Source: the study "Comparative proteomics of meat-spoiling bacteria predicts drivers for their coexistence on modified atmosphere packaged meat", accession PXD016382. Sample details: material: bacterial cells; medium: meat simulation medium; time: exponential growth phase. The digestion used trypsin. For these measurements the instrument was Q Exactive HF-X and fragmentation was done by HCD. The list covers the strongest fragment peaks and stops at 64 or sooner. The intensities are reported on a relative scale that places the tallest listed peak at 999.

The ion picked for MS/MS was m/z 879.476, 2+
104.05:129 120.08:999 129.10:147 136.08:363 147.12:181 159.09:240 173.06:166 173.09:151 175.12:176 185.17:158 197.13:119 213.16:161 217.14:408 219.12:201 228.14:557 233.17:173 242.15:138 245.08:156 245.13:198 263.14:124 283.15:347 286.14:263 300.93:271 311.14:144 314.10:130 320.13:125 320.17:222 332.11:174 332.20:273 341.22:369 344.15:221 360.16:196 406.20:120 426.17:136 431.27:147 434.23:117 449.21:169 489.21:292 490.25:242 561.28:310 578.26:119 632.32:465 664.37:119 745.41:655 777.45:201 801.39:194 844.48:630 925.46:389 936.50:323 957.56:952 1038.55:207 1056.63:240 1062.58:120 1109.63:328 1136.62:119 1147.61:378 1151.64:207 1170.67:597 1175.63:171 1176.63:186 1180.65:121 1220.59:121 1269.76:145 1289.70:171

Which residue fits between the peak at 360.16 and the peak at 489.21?
The gap comes to 129.05. The residue that fits is glutamate (E), residue mass 129.04.

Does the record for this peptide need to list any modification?
No, none.

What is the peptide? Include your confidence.
MIDEVNVLVLAAGNGSR (0.99)

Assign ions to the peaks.
957.56 [y10], 745.41 [y8], 844.48 [y9], 1170.67 [y12], 632.32 [y7], 217.14 [a2], 561.28 [y6], 489.21 [b4], 490.25 [y5], 1056.63 [y11], 344.15 [DEV internal], 245.13 [b2], 360.16 [b3], 801.39 [b7], 175.12 [y1], 1269.76 [y13], 104.05 [M immonium], 1180.65 [b11-NH3]